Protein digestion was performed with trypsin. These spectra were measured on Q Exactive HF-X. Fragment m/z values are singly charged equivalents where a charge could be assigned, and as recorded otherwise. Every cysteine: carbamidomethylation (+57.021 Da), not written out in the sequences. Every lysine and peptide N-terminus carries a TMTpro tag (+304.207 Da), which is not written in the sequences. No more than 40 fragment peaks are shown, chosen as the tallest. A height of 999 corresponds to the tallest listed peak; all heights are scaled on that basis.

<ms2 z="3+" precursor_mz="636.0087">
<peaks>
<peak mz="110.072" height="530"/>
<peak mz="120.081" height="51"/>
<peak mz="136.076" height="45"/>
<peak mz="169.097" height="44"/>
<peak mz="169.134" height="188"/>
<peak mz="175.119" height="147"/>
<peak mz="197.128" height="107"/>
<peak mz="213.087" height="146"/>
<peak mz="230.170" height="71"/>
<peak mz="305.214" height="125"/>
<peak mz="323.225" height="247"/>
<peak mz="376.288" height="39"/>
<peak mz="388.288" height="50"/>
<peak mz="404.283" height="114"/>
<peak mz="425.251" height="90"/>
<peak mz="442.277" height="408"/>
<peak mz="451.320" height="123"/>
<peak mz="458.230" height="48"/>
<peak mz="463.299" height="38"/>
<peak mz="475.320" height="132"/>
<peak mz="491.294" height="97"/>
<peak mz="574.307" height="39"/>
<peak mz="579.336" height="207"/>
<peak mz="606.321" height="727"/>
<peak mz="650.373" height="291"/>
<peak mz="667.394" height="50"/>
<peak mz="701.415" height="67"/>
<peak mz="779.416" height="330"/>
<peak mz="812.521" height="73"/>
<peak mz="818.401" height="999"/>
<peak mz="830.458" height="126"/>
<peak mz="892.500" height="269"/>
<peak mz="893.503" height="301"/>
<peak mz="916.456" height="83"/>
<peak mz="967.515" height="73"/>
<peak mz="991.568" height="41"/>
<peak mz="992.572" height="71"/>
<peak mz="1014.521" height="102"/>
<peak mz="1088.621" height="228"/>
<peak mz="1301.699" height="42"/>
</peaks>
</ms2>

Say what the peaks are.
ion	m/z
y1	175.12
y4	442.28
y5	579.34
y6	650.37
y7	779.42
y8	892.50
y9	991.57
y10	1088.62
b1	491.29
b2	606.32
b4	818.40
b6	1014.52
y4-NH3	425.25
a1	463.30
internal-PA	169.10
internal-PV-CO	169.13
internal-PV	197.13
internal-DP	213.09
imm(H)	110.07
cleaved tag	305.21
y8 M+1	893.50

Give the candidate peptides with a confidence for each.
WDPDPVLEAHPAVR
Match confidence: high

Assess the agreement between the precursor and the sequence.
Error in ppm: -1.4 (calculated m/z 636.0096).

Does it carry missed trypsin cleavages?
None.